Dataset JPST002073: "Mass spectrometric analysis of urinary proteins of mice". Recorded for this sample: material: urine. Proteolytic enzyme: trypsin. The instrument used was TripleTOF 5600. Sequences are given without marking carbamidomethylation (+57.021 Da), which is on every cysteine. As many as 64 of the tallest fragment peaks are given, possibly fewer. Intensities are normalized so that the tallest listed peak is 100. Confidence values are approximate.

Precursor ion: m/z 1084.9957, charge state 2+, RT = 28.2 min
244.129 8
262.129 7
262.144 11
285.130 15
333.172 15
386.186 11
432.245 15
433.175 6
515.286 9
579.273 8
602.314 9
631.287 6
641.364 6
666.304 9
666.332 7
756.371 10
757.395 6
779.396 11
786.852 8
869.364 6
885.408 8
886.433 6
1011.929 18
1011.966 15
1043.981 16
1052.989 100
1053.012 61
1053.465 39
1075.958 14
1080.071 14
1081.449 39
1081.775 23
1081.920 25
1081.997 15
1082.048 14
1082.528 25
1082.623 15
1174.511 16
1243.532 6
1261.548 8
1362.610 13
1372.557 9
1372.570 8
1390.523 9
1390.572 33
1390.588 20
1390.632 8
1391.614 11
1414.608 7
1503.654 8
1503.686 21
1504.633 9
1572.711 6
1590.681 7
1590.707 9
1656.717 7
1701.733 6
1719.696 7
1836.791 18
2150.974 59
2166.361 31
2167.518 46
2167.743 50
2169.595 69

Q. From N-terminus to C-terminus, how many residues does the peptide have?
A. The peptide is 18 residues long.

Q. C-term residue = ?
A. K, lysine.

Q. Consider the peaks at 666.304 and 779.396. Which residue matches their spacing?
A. Gap of 113.092 observed, consistent with residue mass 113.084 for leucine or isoleucine (L/I).

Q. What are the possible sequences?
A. FHTVRDEECSELSM(+15.99)VADK [0.99]

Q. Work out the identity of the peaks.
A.
* 244.13 = y2-H2O
* 262.14 = y2
* 285.13 = b2
* 333.17 = y3
* 386.19 = b3
* 432.25 = y4
* 433.18 = int. M(+15.99)VAD
* 579.27 = y5
* 602.31 = y6-CH4SO
* 641.36 = b5
* 666.30 = y6
* 756.37 = b6
* 779.40 = y7
* 786.85 = b13-H2O^2
* 869.36 = b14^2
* 885.41 = b7
* 1011.93 = b17^2
* 1052.99 = precursor-CH4SO^2
* 1075.96 = precursor-H2O^2
* 1174.51 = b9
* 1243.53 = b10-H2O
* 1261.55 = b10
* 1372.56 = b11-H2O
* 1390.57 = b11
* 1503.65 = b12
* 1590.68 = b13
* 1719.70 = b14-H2O
* 1836.79 = b15

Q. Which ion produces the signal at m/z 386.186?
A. The peak at m/z 386.186 comes from b3, that is, the first 3 residues (FHT), charge 1+.